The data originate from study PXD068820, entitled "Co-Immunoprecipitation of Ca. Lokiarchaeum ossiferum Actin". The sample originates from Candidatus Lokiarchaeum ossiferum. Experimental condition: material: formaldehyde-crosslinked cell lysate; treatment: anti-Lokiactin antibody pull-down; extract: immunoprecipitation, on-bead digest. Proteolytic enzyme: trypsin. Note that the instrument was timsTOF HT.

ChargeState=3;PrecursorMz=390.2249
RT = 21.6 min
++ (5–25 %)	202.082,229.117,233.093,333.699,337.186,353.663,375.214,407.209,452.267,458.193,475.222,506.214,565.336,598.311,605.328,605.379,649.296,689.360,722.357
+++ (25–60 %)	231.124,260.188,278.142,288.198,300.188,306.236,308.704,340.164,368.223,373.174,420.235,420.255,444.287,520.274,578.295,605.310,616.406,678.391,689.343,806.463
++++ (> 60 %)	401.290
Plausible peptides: {"KHPGANYIIR": "98%"}
PTMs: none
Molecular formula: C53H85N17O13
Precursor mass error: +1.4 ppm
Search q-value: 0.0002
Taxon: Candidatus Lokiarchaeum
Observed mass: 1167.653 Da
Peak labels: 288.198 -> y2+, 375.214 -> y6++, 401.290 -> y3+, 420.235 -> b4+, 605.310 -> b6+, 678.391 -> y5+, 806.463 -> y7+